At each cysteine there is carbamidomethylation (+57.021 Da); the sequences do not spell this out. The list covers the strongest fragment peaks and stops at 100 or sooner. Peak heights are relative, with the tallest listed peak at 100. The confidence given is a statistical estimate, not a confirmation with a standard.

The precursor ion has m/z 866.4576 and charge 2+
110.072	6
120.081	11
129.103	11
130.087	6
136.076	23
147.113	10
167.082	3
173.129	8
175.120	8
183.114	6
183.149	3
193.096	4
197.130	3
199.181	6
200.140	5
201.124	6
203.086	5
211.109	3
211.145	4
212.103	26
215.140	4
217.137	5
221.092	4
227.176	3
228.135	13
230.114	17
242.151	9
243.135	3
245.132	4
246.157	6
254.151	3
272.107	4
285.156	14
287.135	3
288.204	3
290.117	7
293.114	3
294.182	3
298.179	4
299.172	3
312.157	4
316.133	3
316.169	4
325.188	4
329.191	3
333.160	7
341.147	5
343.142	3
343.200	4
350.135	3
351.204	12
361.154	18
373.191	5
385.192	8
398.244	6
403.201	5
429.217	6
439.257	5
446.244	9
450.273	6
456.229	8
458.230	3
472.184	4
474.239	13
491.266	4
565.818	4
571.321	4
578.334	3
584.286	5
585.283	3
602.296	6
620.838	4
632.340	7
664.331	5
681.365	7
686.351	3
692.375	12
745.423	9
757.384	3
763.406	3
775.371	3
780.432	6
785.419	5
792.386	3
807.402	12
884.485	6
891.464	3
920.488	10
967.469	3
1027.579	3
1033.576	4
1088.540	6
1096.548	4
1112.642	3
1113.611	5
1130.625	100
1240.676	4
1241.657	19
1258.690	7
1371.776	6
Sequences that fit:
  ASAMLQPLLDNQVGFK: confident
Mods: none
Chemical formula: C77H126N20O23S
Calculated monoisotopic mass: 1730.9025 Da
Mass error: -1.1 ppm
Cleavages seen: 13 of 15
Protein: Proteasome subunit beta type-1 (PSMB1, P20618)
Measured neutral mass: 1730.901 Da
Order taken from the database: A1-A3
Annotated peaks: 147.113 (y_1), 294.182 (y_2), 351.204 (y_3), 450.273 (y_4), 578.334 (y_5), 692.375 (y_6), 807.402 (y_7), 920.488 (y_8), 1033.576 (y_9), 1130.625 (y_10), 565.818 (y_10^2), 1258.690 (y_11), 1371.776 (y_12), 230.114 (b_3), 361.154 (b_4), 474.239 (b_5), 602.296 (b_6), 129.103 (y_1-H2O), 130.087 (y_1-NH3), 1240.676 (y_11-H2O), 1241.657 (y_11-NH3), 620.838 (y_11-H2O^2), 212.103 (b_3-H2O), 343.142 (b_4-H2O), 456.229 (b_5-H2O), 584.286 (b_6-H2O), 333.160 (a_4), 446.244 (a_5), 183.149 (int PL-CO), 199.181 (int LL-CO), 200.140 (int QV-CO), 203.086 (int AM), 211.145 (int PL), 217.137 (int ML-CO), 227.176 (int LL), 228.135 (int QV), 242.151 (int LQ), 245.132 (int ML), 272.107 (int SAM-H2O), 285.156 (int QVG), 290.117 (int SAM), 316.169 (int AML), 373.191 (int MLQ), 403.201 (int SAML), 439.257 (int PLLD), 120.081 (immonium F)

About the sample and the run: Taxon: Homo sapiens. Fragmentation | HCD.